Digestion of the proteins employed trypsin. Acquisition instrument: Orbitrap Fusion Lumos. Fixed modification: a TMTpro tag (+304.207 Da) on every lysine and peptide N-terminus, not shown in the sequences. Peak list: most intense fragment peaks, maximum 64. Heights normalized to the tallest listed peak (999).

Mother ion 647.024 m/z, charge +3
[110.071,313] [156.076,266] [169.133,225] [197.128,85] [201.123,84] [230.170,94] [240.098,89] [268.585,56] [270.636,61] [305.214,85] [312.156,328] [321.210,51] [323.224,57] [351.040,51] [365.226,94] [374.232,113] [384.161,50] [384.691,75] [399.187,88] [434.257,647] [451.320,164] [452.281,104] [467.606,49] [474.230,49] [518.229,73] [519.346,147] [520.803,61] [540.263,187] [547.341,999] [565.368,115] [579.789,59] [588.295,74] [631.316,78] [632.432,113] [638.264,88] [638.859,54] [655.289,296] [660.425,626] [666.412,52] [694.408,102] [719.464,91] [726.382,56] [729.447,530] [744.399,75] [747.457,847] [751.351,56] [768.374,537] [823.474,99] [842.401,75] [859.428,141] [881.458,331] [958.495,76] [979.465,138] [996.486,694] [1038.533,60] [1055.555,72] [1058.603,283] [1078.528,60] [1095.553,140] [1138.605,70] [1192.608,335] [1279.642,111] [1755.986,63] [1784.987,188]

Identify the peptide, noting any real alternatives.
1. EILSPVDIIDRNNH, probability 99%

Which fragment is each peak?
547.34 [b2]; 747.46 [b4]; 996.49 [y8]; 434.26 [b1]; 660.43 [b3]; 768.37 [y6]; 729.45 [b4-H2O]; 1192.61 [y10]; 881.46 [y7]; 312.16 [int. PVD]; 110.07 [immonium H]; 655.29 [y5]; 1058.60 [b7]; 156.08 [y1]; 169.13 [int. PV-CO]; 540.26 [y4]; 519.35 [a2]; 1095.55 [y9]; 979.47 [y8-NH3]; 632.43 [a3]; 1279.64 [y11]; 719.46 [a4]; 638.26 [y5-NH3]; 399.19 [int. SPVD]; 305.21 [whole tag]; 197.13 [int. PV]; 201.12 [int. LS]; 631.32 [y11-H2O++]; 384.69 [y6++]; 744.40 [y13-H2O++]; 588.30 [y10-NH3++]; 270.64 [y4++]; 1078.53 [y9-NH3]; 751.35 [y6-NH3]; 384.16 [y3]

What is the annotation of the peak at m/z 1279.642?
m/z: 1279.642 | Ion: y11 | Description: the last 11 residues (SPVDIIDRNNH), charge 1+

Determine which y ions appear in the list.
y1, y3, y4, y5, y6, y7, y8, y9, y10 and y11.